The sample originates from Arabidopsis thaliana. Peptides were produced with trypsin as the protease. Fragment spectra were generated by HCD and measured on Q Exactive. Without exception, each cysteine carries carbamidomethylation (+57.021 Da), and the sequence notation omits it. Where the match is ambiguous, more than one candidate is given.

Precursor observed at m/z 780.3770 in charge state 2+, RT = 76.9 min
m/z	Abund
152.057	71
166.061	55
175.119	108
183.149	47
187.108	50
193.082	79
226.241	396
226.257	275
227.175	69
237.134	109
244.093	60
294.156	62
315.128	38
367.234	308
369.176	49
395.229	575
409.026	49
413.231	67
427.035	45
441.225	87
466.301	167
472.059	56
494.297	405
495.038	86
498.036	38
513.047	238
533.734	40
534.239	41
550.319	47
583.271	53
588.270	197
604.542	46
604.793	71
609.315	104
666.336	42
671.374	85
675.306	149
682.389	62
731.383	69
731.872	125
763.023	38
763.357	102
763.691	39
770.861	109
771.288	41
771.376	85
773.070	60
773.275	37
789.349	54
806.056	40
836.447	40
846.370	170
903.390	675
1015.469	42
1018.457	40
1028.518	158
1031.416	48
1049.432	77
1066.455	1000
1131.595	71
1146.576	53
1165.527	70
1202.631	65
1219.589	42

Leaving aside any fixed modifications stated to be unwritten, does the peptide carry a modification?
Yes, it is modified: cyclisation to pyroglutamate on the N-terminus.

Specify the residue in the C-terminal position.
R, that is, arginine.

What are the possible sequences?
(-17.03)-QGLLVYGGNSPSNDR
Estimated probability: 0.99

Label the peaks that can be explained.
175.119 = y1, 227.175 = internal-LL, 367.234 = a4, 395.229 = b4, 466.301 = a5, 494.297 = b5, 533.734 = y10^2, 534.239 = y10^2 M+1, 583.271 = y11^2, 588.270 = y5, 675.306 = y6, 771.376 = prec-H2O^2, 789.349 = y7, 846.370 = y8, 903.390 = y9, 1049.432 = y10-NH3, 1066.455 = y10, 1165.527 = y11

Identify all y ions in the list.
y1, y5, y6, y7, y8, y9, y10 and y11.